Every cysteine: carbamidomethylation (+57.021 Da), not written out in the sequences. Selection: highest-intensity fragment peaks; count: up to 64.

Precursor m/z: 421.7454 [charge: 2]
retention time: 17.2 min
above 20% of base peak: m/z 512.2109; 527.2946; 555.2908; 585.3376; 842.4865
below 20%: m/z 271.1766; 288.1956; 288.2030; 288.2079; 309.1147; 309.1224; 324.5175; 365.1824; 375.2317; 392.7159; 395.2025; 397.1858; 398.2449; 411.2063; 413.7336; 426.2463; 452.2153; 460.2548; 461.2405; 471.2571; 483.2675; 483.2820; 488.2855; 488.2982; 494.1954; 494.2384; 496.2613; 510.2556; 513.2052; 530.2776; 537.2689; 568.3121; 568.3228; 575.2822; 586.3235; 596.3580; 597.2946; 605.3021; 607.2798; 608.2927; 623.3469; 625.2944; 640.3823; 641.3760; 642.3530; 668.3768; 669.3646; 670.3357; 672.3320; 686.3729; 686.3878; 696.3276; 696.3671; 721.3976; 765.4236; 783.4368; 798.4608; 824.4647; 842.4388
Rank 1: RTPAELR (99%)
PTMs: none
Error: -0.9 ppm
Bonds covered: 6 of 6
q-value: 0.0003
Stretches of unproven order: none
Ions assigned: y(2)-NH3 = 271.1766, y(2) = 288.2030, b(4) = 426.2463, y(4)-NH3 = 471.2571, y(4) = 488.2855, a(5) = 527.2946, b(5) = 555.2908, y(5)-NH3 = 568.3121, y(5) = 585.3376, a(6) = 640.3823, b(6) = 668.3768, y(6)-NH3 = 669.3646, y(6) = 686.3878, prec = 842.4865

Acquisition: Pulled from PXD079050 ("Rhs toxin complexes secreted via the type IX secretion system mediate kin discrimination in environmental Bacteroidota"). The biological source of the sample is Chryseobacterium nematophagum. The sample was digested using trypsin. Note that the instrument was timsTOF HT.